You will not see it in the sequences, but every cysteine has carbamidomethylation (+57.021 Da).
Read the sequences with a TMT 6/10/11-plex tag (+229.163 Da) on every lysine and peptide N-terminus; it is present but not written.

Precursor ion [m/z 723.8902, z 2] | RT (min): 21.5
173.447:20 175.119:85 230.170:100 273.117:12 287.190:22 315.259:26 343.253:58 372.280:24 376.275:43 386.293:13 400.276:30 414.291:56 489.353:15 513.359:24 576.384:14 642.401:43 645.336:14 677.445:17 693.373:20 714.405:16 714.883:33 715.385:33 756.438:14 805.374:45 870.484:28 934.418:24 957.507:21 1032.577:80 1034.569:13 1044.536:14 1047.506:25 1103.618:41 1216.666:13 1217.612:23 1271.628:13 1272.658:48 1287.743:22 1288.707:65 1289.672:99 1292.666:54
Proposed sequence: GLLEGGNSSLDR (0.99)
Calculated monoisotopic mass: 1445.7677 Da; Cleavages seen: 9 of 11; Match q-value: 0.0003; Measured neutral mass: 1445.766 Da; Stretches of unproven order: L10-D11
Explained peaks: y1 at 175.12, cleaved tag at 230.17, y2-NH3 at 273.12, b1 at 287.19, a2 at 372.28, b2 at 400.28, b3 at 513.36, b4 at 642.40, p-H2O++ at 714.88, p-NH3++ at 715.39, b6 at 756.44, y8 at 805.37, b7 at 870.48, y9 at 934.42, b8 at 957.51, b9 at 1044.54, y10 at 1047.51, b11 at 1272.66

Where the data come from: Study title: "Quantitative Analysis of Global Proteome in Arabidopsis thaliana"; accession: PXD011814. This sample is of Arabidopsis thaliana origin. Sample conditions: material: seedling. The digesting enzyme was trypsin. Tandem mass spectra were obtained on Q Exactive by means of HCD fragmentation.